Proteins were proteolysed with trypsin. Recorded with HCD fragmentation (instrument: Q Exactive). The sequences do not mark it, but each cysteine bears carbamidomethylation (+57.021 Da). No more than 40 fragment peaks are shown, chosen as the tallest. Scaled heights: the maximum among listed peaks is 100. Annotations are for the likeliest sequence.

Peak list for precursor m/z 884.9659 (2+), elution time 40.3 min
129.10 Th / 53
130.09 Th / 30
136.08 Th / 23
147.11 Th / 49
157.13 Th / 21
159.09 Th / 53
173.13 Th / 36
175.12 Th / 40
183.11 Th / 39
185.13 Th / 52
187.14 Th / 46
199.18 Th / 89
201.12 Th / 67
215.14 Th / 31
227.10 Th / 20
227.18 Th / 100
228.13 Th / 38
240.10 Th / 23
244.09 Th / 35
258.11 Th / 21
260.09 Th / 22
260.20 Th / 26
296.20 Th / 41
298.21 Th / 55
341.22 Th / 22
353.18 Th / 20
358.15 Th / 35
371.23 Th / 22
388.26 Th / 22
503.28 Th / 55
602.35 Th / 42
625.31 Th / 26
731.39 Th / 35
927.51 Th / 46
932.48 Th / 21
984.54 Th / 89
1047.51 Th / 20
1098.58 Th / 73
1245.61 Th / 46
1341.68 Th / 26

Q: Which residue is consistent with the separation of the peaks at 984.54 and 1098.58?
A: Subtraction gives 114.04, which matches the residue mass of asparagine (N) (114.04).

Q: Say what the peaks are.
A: 147.11: y1 +K, 260.20: y2 +I, 388.26: y3 +Q, 503.28: y4 +D, 602.35: y5 +V, 731.39: y6 +E, 927.51: y8 +PV, 984.54: y9 +G, 1098.58: y10 +N, 1341.68: y12 +GW, 201.12: b2 +VT, 129.10: y1-H2O, 130.09: y1-NH3, 371.23: y3-NH3, 183.11: b2-H2O, 296.20: b3-H2O, 173.13: a2, 187.14: int(TI-CO), 215.14: int(TI), 228.13: int(IN), 244.09: int(DQ), 358.15: int(NGW), 159.09: W immonium

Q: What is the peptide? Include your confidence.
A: {"VTINGWNGPVEVDQIK": "99%"}
Probably co-isolated: AILINPTDSDAVSNAIR, 2+, precursor 885.47. Ions: 175.12: y1, 185.13: b2, 298.21: b3, 932.48: y9, 1047.51: y10, 1245.61: y12